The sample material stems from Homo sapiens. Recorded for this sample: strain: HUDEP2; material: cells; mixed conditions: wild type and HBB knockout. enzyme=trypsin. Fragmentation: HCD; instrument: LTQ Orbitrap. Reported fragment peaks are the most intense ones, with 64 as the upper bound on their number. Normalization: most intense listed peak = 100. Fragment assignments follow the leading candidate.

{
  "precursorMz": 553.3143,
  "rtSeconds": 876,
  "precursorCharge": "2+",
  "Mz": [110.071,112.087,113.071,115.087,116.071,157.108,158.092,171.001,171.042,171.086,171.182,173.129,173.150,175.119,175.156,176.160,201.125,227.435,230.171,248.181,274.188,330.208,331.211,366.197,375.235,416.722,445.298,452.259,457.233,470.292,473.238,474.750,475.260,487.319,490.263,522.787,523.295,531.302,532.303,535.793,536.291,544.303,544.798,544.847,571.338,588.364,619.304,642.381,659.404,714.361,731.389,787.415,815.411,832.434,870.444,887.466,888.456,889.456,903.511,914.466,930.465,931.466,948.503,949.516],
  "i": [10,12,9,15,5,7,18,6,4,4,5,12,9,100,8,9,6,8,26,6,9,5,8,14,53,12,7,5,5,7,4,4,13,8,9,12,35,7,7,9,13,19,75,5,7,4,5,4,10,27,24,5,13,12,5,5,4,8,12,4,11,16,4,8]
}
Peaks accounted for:
y1 175.119
y2 274.188
y3 375.235
y4 490.263
y5 619.304
b2 487.319
b4 731.389
b4^2 366.197
b5 832.434
b5^2 416.722
y1-18 157.108
y1-17 158.092
y4-17 473.238
b2-17 470.292
b4-17 714.361
b5-17 815.411
a3 588.364
p-18^2 544.303
p-17^2 544.798
int(TV-28) 173.129
int(TV) 201.125
R-17 immonium 112.087
whole tag 230.171
ID: (tmt)-TREDTVR 0.95
Chemical formula: C42[13C]4H81N14[15N]O16
Intensity explained: 59%
Cleavages seen: 5 of 6
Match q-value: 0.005
Measured neutral mass: 1104.614 Da
Residues the ladder does not order: T1-R2